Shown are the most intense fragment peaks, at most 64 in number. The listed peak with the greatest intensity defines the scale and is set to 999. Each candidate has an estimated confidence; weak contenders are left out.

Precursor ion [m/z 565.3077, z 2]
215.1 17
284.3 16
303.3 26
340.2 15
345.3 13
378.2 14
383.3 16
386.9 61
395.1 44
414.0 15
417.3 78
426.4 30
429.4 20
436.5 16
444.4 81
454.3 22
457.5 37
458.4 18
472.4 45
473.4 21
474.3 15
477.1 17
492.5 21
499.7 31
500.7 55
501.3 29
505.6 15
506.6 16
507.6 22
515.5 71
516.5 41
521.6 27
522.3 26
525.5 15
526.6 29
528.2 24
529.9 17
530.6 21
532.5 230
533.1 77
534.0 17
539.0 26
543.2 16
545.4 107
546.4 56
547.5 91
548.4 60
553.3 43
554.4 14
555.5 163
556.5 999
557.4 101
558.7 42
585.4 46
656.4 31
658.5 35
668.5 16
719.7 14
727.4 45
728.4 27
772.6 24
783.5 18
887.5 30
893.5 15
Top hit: EIDNIKNQR
Conf.: 99%
Next best: none
Modifications: none; Chemical formula: C46H80N16O17; Theoretical neutral mass: 1128.5887 Da; Error: +10.7 ppm; Explained intensity: 44%; Bond coverage: 6 of 8; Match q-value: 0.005; Specificity: one end was not made by the enzyme; Order taken from the database: E1-I2, Q8-R9
Assignments:
| m/z | ion |
|---|---|
| 303.3 | y(2) |
| 417.3 | y(3) |
| 545.4 | y(4) |
| 658.5 | y(5) |
| 772.6 | y(6) |
| 386.9 | y(6)++ |
| 887.5 | y(7) |
| 444.4 | y(7)++ |
| 585.4 | b(5) |
| 454.3 | b(4)-H2O |
| 556.5 | prec-H2O++ |

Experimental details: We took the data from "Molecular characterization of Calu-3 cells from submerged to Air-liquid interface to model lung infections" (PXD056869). The sample was sourced from Homo sapiens. Cells lysed in 8 M urea, sonicated, reduced with DTT, alkylated with IAA, trypsin digested, C18 desalted. EASY-Spray C18 50 cm nLC1000, 80 min gradient, Orbitrap Velos, CID top 20 DDA. Conditions of this sample: strain: Calu-3; material: lung epithelial cells. The enzyme used for digestion was trypsin. The fragmentation method was CID, and the measurements were made on LTQ Orbitrap Velos. Fragment tolerance: 0.5 m/z.